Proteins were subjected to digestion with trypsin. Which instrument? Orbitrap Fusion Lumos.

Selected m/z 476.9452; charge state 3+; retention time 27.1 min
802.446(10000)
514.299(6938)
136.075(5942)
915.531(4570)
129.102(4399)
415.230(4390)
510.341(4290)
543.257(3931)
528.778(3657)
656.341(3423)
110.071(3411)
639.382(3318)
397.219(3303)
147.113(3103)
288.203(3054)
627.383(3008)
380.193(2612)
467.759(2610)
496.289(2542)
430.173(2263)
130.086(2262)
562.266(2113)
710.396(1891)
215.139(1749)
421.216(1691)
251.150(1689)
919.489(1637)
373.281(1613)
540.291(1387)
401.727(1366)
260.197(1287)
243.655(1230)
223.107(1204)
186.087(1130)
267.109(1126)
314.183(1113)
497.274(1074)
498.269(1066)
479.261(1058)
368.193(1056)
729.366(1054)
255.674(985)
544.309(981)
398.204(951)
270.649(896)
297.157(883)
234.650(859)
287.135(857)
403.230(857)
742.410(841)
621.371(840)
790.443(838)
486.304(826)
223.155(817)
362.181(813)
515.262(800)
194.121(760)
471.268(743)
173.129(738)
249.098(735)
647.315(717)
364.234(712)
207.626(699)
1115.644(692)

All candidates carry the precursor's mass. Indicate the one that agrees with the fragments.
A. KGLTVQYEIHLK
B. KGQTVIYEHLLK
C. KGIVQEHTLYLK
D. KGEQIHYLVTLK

Option B: KGQTVIYEHLLK. b and y ions matched: 10 for A, 17 for B, 2 for C and 2 for D.

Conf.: confident
Fragment annotation:
y6+: 802.446
b5+: 514.299
imm. Y: 136.075
y7+: 915.531
y1-H2O+: 129.102
b4+: 415.230
y4+: 510.341
int. IYEH: 543.257
b9++: 528.778
imm. H: 110.071
y5+: 639.382
b4-H2O+: 397.219
y1+: 147.113
b6+: 627.383
int. EHL: 380.193
b5-H2O+: 496.289
int. YEH: 430.173
y1-NH3+: 130.086
int. HL: 251.150
b8+: 919.489
y3+: 373.281
y6++: 401.727
y2+: 260.197
int. GQ: 186.087
int. EH: 267.109
b3+: 314.183
b5-NH3+: 497.274
y4++: 255.674
b4-NH3+: 398.204
b3-NH3+: 297.157
int. GQT: 287.135
y5-H2O+: 621.371
b7+: 790.443
a5+: 486.304
int. HL-CO: 223.155
int. EHL-H2O: 362.181
precursor-NH3+++: 471.268
int. EH-H2O: 249.098
int. HLL: 364.234
y9+: 1115.644